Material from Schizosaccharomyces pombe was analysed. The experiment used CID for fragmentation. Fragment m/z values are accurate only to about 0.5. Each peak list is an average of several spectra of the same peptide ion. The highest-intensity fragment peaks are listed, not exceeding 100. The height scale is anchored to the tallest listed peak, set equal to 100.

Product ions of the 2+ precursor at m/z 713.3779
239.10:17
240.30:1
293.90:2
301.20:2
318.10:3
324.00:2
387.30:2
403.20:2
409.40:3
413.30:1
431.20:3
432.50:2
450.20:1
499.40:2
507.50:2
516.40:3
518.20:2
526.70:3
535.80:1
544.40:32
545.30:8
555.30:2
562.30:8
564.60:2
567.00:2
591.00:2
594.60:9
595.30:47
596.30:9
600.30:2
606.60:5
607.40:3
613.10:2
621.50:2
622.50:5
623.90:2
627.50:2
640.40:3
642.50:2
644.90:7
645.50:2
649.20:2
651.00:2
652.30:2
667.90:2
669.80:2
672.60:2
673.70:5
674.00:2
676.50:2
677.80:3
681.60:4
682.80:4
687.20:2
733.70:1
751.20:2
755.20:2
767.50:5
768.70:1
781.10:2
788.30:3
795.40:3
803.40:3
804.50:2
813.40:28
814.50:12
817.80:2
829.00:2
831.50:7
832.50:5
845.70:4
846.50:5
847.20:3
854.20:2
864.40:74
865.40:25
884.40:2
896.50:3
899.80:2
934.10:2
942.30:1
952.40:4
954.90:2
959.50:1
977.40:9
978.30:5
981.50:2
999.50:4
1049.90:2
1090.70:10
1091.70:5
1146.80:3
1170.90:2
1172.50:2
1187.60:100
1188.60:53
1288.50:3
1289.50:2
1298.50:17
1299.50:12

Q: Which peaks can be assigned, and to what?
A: {"b2": 239.10, "b3-18": 318.10, "b4-18": 431.20, "b5-18": 544.40, "b5-18 M+1": 545.30, "b5": 562.30, "y11^2": 594.60, "y5": 595.30, "y5 M+1": 596.30, "y12^2": 644.90, "y7": 767.50, "a8": 803.40, "b8-18": 813.40, "b8-18 M+1": 814.50, "b8": 831.50, "y8": 864.40, "y8 M+1": 865.40, "y9": 977.40, "y9 M+1": 978.30, "b10-18": 999.50, "y10": 1090.70, "y10 M+1": 1091.70, "y11": 1187.60, "y11 M+1": 1188.60}

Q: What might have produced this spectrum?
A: HTPLLPGDSVFSR
Chance of being right: 99%